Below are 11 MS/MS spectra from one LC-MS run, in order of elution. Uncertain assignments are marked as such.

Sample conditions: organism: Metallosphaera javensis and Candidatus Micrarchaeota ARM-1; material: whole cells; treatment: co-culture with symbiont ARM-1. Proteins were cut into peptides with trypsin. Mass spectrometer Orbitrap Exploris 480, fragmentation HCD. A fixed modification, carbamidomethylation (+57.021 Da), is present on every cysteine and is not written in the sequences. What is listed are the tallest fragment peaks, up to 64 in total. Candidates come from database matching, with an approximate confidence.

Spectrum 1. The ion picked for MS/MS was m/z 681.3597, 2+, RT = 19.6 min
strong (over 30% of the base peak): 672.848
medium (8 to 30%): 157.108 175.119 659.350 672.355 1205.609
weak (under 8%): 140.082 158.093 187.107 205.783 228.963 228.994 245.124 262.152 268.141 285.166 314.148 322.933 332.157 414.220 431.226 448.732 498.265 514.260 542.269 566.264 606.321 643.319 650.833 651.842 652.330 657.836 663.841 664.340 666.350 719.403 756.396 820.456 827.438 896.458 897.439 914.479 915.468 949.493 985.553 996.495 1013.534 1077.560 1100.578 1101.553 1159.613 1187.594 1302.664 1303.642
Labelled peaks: none
Candidate peptides: none found

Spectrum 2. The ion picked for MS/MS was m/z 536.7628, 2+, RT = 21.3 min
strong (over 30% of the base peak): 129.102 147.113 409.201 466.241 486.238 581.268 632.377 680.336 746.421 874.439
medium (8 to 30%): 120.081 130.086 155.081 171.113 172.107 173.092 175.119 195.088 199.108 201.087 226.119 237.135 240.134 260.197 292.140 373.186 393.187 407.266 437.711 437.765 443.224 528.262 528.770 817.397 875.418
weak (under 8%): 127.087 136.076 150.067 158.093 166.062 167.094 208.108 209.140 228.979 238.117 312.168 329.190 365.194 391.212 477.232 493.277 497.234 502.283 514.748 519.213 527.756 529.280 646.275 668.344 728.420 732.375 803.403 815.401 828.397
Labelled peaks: 120.081 is F immonium, 158.093 is y1-NH3, 171.113 is a2, 175.119 is y1, 199.108 is b2, 238.117 is b3-H2O, 292.140 is PGH internal, 365.194 is a4, 391.212 is PGHV internal, 393.187 is b4, 409.201 is y7²⁺, 437.711 is y8²⁺, 466.241 is y4, 477.232 is y9-H2O²⁺, 486.238 is y9²⁺, 527.756 is precursor-H2O²⁺, 581.268 is y5, 680.336 is y6, 817.397 is y7
Candidate peptides:
1) TPGHVDFSGR | 99%
Calculated monoisotopic mass: 1071.5098 Da | Share of listed intensity explained: 37% | Cleavages seen: 7 of 9

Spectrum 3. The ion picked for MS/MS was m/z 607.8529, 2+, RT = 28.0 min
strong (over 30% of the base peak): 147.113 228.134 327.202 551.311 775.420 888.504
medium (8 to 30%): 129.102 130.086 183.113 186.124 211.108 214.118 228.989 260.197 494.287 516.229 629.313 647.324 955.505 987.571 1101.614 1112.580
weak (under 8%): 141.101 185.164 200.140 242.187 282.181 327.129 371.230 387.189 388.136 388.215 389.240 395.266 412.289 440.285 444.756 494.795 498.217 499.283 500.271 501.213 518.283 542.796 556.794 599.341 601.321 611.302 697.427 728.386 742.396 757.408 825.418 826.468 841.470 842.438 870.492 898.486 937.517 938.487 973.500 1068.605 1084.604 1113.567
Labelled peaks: none
Candidate peptides: unidentified

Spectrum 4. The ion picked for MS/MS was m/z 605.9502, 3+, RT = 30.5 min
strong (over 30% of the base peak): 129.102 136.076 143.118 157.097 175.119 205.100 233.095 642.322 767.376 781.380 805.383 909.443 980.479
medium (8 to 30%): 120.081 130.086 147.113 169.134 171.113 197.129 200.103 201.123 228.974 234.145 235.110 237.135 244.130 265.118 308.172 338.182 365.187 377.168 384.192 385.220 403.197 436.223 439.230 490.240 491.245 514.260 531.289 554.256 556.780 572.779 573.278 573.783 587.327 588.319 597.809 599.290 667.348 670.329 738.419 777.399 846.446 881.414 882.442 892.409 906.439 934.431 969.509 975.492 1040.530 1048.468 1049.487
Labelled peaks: 129.102 is y1-H2O, 130.086 is y1-NH3, 136.076 is Y immonium, 147.113 is y1, 234.145 is y2, 365.187 is y3, 384.192 is y7²⁺, 385.220 is b3, 403.197 is b6²⁺, 436.223 is y4, 514.260 is b4, 599.290 is y5, 642.322 is b5, 670.329 is y6, 767.376 is y7, 805.383 is b6, 881.414 is y8, 906.439 is a7, 934.431 is b7, 1048.468 is b8
Candidate peptides:
1) REVEQYENPAYAMSK with an M+1 precursor | 99%
Calculated monoisotopic mass: 1813.8305 Da | Share of listed intensity explained: 37% | Cleavages seen: 12 of 14

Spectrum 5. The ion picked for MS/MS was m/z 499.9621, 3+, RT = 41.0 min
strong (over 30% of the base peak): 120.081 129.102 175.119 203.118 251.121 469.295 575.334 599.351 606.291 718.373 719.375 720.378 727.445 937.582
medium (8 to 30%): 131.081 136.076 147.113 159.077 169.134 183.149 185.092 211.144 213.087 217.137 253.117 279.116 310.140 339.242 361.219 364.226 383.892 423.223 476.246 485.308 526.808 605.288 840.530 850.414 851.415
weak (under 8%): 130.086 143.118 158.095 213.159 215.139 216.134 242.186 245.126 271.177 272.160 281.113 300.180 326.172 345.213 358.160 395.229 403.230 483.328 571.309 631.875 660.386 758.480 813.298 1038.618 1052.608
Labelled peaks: 129.102 is y1-H2O, 130.086 is y1-NH3, 147.113 is y1, 217.137 is a2, 364.226 is y6²⁺, 485.308 is y4, 727.445 is y6, 840.530 is y7, 1038.618 is y9
Candidate peptides:
1) LMSKPTLLEPLQK | 35%

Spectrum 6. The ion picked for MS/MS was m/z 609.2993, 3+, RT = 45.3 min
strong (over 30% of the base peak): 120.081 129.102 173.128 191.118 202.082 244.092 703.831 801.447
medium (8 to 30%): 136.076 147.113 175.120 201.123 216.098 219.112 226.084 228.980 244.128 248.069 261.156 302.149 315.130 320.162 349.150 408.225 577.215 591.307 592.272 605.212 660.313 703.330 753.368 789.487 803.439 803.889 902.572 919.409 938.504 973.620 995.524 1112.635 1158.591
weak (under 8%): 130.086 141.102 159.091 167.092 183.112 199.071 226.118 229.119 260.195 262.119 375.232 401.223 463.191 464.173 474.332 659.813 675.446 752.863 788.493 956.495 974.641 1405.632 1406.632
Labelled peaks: 120.081 is F immonium, 136.076 is Y immonium, 173.128 is TV-CO internal, 175.120 is y1, 183.112 is TV-H2O internal, 191.118 is a2, 201.123 is TV internal, 219.112 is b2, 244.128 is y4-NH3²⁺, 248.069 is SC internal, 302.149 is b3-H2O, 320.162 is b3, 375.232 is y3, 401.223 is y7²⁺, 591.307 is y5, 659.813 is y11²⁺, 660.313 is y11²⁺ isotope, 703.330 is y12²⁺, 703.831 is y12²⁺ isotope, 752.863 is y13²⁺, 753.368 is y13²⁺ isotope, 801.447 is y7, 938.504 is y8, 995.524 is y9, 1158.591 is y10
Candidate peptides:
1) AFTVSCYGHPLSELSR with an M+2 precursor | 99%
Calculated monoisotopic mass: 1822.8672 Da | Share of listed intensity explained: 55% | Cleavages seen: 11 of 15

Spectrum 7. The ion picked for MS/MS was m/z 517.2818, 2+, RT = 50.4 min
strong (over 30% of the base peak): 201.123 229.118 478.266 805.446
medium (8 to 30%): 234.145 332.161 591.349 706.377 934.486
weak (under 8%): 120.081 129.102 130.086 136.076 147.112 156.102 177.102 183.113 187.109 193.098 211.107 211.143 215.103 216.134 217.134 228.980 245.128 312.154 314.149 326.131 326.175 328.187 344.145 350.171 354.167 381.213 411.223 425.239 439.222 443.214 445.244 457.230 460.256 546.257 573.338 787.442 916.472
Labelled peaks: none
Candidate peptides: unassigned

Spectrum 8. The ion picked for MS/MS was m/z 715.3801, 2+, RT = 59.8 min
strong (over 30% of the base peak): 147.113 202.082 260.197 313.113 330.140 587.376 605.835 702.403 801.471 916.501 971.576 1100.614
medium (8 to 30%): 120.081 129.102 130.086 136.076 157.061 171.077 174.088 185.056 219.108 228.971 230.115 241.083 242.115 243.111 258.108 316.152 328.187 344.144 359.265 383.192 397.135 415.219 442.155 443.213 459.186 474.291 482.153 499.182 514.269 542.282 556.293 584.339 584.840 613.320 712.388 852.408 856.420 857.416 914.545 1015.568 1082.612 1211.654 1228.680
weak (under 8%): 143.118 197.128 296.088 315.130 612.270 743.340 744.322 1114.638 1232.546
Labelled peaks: 129.102 is y1-H2O, 130.086 is y1-NH3, 147.113 is y1, 174.088 is a2, 185.056 is b2-NH3, 202.082 is b2, 230.115 is QE-CO internal, 258.108 is QE internal, 260.197 is y2, 313.113 is b3-NH3, 315.130 is QEG internal, 328.187 is LVD internal, 330.140 is b3, 344.144 is DLN[Deamidated] internal, 359.265 is y3, 442.155 is b4-NH3, 443.213 is VDLN[Deamidated] internal, 459.186 is b4, 474.291 is y4, 499.182 is b5-NH3, 587.376 is y5, 605.835 is y11-H2O²⁺, 702.403 is y6, 801.471 is y7, 971.576 is y9, 1082.612 is y10-H2O, 1100.614 is y10, 1211.654 is y11-NH3, 1228.680 is y11
Candidate peptides:
1) SNQEGLVDLN[Deamidated]VLK | 99%
Calculated monoisotopic mass: 1428.7460 Da | Share of listed intensity explained: 65% | Cleavages seen: 10 of 12

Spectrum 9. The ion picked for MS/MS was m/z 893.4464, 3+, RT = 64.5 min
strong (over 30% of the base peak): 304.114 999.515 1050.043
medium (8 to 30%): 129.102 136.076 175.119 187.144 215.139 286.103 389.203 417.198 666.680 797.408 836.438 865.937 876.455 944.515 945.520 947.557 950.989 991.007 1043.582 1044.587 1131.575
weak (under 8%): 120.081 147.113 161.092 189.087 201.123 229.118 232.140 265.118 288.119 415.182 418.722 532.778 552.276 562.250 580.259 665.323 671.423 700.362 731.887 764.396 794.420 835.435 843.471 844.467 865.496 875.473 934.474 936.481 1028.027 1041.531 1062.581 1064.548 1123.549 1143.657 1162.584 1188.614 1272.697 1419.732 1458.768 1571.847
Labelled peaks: 120.081 is F immonium, 136.076 is Y immonium, 161.092 is a2, 175.119 is y1, 189.087 is b2, 265.118 is YT internal, 286.103 is b3-H2O, 304.114 is b3, 417.198 is b4, 418.722 is y7²⁺, 532.778 is y9²⁺, 562.250 is b5-H2O, 580.259 is b5, 731.887 is y13²⁺, 797.408 is y14²⁺, 836.438 is y7, 865.937 is y15²⁺, 950.989 is y17²⁺, 991.007 is y18-NH3²⁺, 999.515 is y18²⁺, 1041.531 is b19-H2O²⁺, 1050.043 is y19²⁺, 1064.548 is y9, 1131.575 is y20²⁺
Candidate peptides:
1) TSDLYTPGIHMAVLDLDKET[Formyl]GFAR | 80%

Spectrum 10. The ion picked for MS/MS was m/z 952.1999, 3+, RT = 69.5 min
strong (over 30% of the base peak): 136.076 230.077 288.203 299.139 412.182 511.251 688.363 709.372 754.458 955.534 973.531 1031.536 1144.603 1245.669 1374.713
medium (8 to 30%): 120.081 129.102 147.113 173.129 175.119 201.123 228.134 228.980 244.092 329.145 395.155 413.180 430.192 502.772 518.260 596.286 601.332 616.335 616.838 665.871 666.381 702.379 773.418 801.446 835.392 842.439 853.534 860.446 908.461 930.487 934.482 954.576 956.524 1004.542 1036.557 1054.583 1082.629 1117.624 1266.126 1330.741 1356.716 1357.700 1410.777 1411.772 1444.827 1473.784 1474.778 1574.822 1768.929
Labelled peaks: 120.081 is F immonium, 175.119 is y1, 288.203 is y2, 502.772 is b9²⁺, 616.335 is b11²⁺, 616.838 is b11²⁺ isotope, 665.871 is b12²⁺, 754.458 is y6, 853.534 is y7, 954.576 is y8, 1004.542 is b9, 1082.629 is y9, 1117.624 is b10, 1330.741 is b12, 1410.777 is y12, 1411.772 is y12 isotope
Candidate peptides:
1) FLTSKAEQVINVIAEQQTVPQIQLR with an M+1 precursor | 90%
Calculated monoisotopic mass: 2852.5760 Da | Share of listed intensity explained: 21% | Cleavages seen: 11 of 24

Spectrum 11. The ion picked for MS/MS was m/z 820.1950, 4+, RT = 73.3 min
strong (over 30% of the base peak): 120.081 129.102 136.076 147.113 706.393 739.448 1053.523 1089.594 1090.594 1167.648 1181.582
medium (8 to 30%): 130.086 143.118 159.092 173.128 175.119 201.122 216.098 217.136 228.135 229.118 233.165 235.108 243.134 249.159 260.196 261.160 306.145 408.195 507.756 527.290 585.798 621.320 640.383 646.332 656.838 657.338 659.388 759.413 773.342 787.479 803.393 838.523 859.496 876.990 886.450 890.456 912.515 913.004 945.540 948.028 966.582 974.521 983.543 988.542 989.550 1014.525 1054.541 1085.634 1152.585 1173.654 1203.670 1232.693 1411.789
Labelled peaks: 129.102 is y1-H2O, 130.086 is y1-NH3, 147.113 is y1, 228.135 is GIG internal, 260.196 is y2, 507.756 is b10²⁺, 585.798 is b12²⁺, 621.320 is b13²⁺, 656.838 is b14²⁺, 657.338 is b14²⁺ isotope, 706.393 is y13²⁺, 876.990 is y16²⁺, 886.450 is b9, 912.515 is y17²⁺, 948.028 is y18²⁺, 983.543 is y19²⁺, 1152.585 is b12-H2O, 1411.789 is y13
Candidate peptides:
1) KGIGEACGLQVGAAAAAILDPGQGK[Methyl]DVLDEVIK | 15%
2) KGIGEACGLQVGAAAAAILDPGQGKD[Methyl]VLDEVIK | 10%
3) KGIGEACGLQVGAAAAAILDPGQGKDVLD[Methyl]EVIK | 10%